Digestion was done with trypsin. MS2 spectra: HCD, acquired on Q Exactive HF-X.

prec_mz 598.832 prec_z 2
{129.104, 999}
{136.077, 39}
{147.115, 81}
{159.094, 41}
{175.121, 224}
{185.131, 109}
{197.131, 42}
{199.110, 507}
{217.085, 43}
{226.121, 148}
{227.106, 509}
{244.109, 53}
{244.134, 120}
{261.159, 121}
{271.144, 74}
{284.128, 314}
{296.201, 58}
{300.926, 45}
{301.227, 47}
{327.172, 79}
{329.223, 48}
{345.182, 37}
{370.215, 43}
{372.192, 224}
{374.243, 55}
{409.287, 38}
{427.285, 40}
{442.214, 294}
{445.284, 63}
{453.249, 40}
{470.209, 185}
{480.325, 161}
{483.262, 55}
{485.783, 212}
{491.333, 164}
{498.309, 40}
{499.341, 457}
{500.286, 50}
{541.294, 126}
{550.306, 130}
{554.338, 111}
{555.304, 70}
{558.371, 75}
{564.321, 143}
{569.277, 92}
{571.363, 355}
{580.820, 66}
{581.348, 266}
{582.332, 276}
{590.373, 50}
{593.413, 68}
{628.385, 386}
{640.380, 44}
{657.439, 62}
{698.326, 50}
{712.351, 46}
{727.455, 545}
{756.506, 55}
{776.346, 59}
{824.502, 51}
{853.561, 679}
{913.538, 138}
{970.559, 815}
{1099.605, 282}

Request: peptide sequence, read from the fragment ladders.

The precursor m/z of 598.832 at charge 2+ translates to a neutral mass of 1195.649 Da.

Beginning at water plus a proton (19.018), read the y ions from the C-terminus:
y1 175.121: +156.103 = R
y ion 499.341: +324.220 = a gap of unknown composition
y ion 628.385: +129.044 = E
y ion 727.455: +99.070 = V
y ion 913.538: +186.083 = W
y ion 970.559: +57.021 = G
y ion 1099.605: +129.046 = E
Last y ion to whole peptide (MH+): 97.05 = P

b ladder from the N-terminus, baseline proton = 1.007:
b2 227.106: +226.099 = a gap that may be E + P (this step gives no order)
b3 284.128: +57.022 = G
b4 470.209: +186.081 = W
b5 569.277: +99.068 = V
b6 698.326: +129.049 = E

Combined: PEGWVE{324.220}R. These steps give only the mass of each gap.

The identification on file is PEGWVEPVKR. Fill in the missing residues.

324.220 = PVK (calculated 324.216)
Total: 1195.635 Da calculated, 1195.649 Da from the precursor.

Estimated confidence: 99%
Peak labels:
imm W: 159.09
y1: 175.12
internal PV: 197.13
a2: 199.11
b2: 227.11
b3: 284.13
a4: 442.21
b4: 470.21
y8²⁺: 485.78
y4: 499.34
y9-H2O²⁺: 541.29
y9²⁺: 550.31
b5: 569.28
y5: 628.39
b6: 698.33
y6: 727.46
y7: 913.54
y8: 970.56
y9: 1099.61